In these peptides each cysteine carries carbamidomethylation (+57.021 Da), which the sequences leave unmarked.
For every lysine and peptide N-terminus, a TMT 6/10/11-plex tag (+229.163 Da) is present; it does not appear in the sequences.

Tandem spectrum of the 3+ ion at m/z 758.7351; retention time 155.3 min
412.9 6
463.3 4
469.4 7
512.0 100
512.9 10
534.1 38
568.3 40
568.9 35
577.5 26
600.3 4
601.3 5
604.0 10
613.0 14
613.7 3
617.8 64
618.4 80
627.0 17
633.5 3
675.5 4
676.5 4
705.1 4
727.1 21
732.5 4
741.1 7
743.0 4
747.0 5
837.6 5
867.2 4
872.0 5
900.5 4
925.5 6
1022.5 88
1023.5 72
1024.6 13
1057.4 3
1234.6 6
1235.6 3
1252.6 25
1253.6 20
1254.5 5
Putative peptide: LDHNDLESVPPNLPESLR
Conf.: 0.90
Elemental formula: C96[13C]4H161N26[15N]O33
Monoisotopic mass: 2273.1855 Da
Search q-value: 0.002
Observed mass: 2273.183 Da
Residues the ladder does not order: L1-D5, P11-L13, P14-R18
Assignments:
412.9	b5(2+)
463.3	y8(2+)
469.4	b6(2+)
512.0	y9(2+)
534.1	b7(2+)
577.5	b8(2+)
601.3	y5
617.8	b9-H2O(2+)
627.0	b9(2+)
675.5	b10(2+)
837.6	b13(2+)
925.5	y8
1022.5	y9
1023.5	y9 13C
1234.6	b9-H2O
1252.6	b9
1253.6	b9 13C

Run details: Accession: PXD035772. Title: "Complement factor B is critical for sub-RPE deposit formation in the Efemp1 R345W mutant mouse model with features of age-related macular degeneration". The sample analysed here came from Mus musculus. Proteins were cut into peptides with trypsin. Recorded with CID fragmentation (instrument: Orbitrap Fusion Lumos). Expect fragment mass errors of up to 0.5 m/z.